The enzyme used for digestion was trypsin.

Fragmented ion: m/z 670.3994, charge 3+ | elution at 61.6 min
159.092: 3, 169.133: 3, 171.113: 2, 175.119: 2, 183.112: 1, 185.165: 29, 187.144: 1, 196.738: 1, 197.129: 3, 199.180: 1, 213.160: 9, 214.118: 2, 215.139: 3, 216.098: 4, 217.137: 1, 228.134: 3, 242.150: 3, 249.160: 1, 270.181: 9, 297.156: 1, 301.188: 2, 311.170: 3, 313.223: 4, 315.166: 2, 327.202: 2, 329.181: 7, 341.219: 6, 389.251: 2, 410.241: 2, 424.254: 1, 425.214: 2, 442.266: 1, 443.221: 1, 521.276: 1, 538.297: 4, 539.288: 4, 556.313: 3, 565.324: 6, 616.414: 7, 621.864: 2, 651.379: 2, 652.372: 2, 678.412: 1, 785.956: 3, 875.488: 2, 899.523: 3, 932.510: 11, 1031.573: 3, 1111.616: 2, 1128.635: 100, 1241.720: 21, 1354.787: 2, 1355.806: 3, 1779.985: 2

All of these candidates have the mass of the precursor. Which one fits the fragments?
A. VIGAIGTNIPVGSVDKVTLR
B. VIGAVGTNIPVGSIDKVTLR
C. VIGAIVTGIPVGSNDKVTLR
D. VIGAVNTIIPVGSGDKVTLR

D.

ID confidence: 99%
Annotation: 169.133 int(PV-28), 171.113 int(IG), 175.119 y(1), 185.165 a(2), 187.144 int(TI-28), 197.129 int(PV), 213.160 b(2), 214.118 int(VN), 215.139 int(TI), 216.098 int(NT), 228.134 int(GAV), 242.150 int(IGA), 270.181 b(3), 297.156 int(VNT-18), 311.170 int(NTI-18), 313.223 a(4), 315.166 int(VNT), 329.181 int(NTI), 341.219 b(4), 389.251 y(3), 442.266 int(NTII), 556.313 y(11)-17(2+), 616.414 y(5), 875.488 y(8), 932.510 y(9), 1031.573 y(10), 1111.616 y(11)-17, 1128.635 y(11), 1241.720 y(12), 1354.787 y(13), 1779.985 y(18)-17